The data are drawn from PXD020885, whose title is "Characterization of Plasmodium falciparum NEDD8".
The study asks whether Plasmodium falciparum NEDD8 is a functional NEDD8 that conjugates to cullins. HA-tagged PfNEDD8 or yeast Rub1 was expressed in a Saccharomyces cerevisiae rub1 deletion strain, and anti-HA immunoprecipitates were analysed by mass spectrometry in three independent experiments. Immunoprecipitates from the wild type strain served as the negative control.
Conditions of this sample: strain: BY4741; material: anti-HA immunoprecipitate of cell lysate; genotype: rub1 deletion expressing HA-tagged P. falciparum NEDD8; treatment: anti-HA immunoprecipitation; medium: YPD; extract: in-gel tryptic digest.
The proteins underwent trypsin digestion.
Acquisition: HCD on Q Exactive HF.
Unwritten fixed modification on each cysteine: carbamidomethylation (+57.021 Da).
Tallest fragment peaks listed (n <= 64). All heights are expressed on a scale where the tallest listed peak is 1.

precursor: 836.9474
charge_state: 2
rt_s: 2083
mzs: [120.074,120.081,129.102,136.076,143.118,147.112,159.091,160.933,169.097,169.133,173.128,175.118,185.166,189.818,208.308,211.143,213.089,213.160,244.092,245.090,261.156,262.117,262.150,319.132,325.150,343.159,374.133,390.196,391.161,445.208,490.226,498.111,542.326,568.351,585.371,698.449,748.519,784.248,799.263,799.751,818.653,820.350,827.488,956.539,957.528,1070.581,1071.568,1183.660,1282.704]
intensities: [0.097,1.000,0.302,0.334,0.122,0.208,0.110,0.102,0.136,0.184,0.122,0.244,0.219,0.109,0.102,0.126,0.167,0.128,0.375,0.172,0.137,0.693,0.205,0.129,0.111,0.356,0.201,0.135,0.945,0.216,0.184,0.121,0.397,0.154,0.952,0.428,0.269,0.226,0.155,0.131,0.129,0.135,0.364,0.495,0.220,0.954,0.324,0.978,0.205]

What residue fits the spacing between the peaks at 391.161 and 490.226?
Delta = 99.065; match: valine (V) (residue mass 99.068).

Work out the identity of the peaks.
{"y1+": 175.118, "y2+": 262.150, "y5+": 585.371, "y6+": 698.449, "y7+": 827.488, "y8+": 956.539, "y9+": 1070.581, "y10+": 1183.660, "b2+": 262.117, "b3+": 391.161, "b4+": 490.226, "y5-NH3+": 568.351, "b2-NH3+": 245.090, "b3-NH3+": 374.133, "int. VL-CO": 185.166, "int. IP": 211.143, "int. VL": 213.160, "int. NE": 244.092, "int. NEV-H2O": 325.150, "int. NEV": 343.159, "Imm-F": 120.081}

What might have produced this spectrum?
FNEVLNEEIPLLSR, probability 99%

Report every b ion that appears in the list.
b2, b3 and b4.